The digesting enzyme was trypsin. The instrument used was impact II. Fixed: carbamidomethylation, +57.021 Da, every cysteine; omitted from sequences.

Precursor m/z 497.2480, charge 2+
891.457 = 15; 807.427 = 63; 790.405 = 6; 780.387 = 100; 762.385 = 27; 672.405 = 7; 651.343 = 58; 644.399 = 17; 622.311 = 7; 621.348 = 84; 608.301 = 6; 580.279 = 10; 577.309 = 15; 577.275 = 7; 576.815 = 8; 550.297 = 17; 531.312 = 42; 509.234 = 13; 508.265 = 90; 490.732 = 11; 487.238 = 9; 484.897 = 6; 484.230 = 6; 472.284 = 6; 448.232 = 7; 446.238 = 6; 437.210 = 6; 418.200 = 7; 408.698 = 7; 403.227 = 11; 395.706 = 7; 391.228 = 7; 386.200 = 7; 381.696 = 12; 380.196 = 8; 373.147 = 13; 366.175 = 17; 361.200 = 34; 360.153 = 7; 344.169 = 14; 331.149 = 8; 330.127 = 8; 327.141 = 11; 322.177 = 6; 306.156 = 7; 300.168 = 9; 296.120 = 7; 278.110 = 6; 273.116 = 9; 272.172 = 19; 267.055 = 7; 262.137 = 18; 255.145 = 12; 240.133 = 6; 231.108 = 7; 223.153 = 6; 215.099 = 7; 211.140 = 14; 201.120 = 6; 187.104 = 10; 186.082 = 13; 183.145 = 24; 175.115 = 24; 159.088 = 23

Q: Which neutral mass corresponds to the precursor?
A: Take the m/z, subtract 1.00728, multiply what remains by 2, and you get 992.481 Da.

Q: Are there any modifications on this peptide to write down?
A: No.

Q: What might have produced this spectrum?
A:
#1 GEWLFWR [0.95]

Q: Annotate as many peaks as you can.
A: 344.169 y2-NH3, 361.200 y2, 373.147 b3, 395.706 y5-NH3^2, 508.265 y3, 621.348 y4, 790.405 y5-NH3, 807.427 y5

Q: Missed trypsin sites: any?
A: The peptide contains none.

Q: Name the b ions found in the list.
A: b3.